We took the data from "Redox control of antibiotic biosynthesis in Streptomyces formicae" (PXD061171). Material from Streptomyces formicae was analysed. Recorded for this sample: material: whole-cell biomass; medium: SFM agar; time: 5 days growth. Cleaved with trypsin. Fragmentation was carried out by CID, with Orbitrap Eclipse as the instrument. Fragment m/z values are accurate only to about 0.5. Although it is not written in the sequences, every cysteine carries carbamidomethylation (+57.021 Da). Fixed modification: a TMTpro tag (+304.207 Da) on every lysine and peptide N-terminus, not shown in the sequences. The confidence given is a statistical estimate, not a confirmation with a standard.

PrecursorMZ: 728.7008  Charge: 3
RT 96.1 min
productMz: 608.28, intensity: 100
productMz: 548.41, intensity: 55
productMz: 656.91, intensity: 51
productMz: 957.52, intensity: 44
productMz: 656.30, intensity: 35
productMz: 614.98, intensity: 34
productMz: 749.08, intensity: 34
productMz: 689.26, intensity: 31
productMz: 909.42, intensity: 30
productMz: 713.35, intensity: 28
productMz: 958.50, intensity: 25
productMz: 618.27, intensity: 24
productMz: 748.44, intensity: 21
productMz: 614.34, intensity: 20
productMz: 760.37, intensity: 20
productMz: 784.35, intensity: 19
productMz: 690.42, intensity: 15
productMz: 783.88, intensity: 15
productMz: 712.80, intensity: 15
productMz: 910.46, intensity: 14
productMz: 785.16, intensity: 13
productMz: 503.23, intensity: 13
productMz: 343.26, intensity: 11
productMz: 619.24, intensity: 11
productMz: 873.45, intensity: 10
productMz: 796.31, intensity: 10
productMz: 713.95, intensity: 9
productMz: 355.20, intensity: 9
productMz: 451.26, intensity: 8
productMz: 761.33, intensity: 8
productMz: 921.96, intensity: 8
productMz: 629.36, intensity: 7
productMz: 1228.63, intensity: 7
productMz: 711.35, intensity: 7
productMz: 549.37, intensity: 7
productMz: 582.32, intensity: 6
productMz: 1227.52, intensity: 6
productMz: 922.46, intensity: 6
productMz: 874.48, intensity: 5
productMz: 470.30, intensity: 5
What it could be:
1. FFADTAPWALAADCPAR (confidence 99%)
Modifications: only the fixed ones
Calculated monoisotopic mass: 2183.0795 Da
Bond coverage: 7 of 16
Protein: Protein export cytoplasm protein SecA ATPase RNA helicase (KY5_6428c, A0A291QIW2)
Protein's organism: Streptomyces formicae
Stretches of unproven order: F1-A6, P7-A9, P15-R17
Annotated peaks:
| m/z | ion |
|---|---|
| 957.52 | b6 |
| 656.30 | b9++ |
| 689.26 | y6 |
| 713.35 | b10++ |
| 958.50 | b6 isotope |
| 618.27 | y5 |
| 748.44 | b11++ |
| 614.34 | y11++ |
| 760.37 | y7 |
| 690.42 | y6 isotope |
| 783.88 | b12++ |
| 503.23 | y4 |
| 343.26 | y3 |
| 619.24 | y5 isotope |
| 873.45 | y8 |
| 761.33 | y7 isotope |
| 582.32 | b2-NH3 |
| 1227.52 | y11 |
| 874.48 | y8 isotope |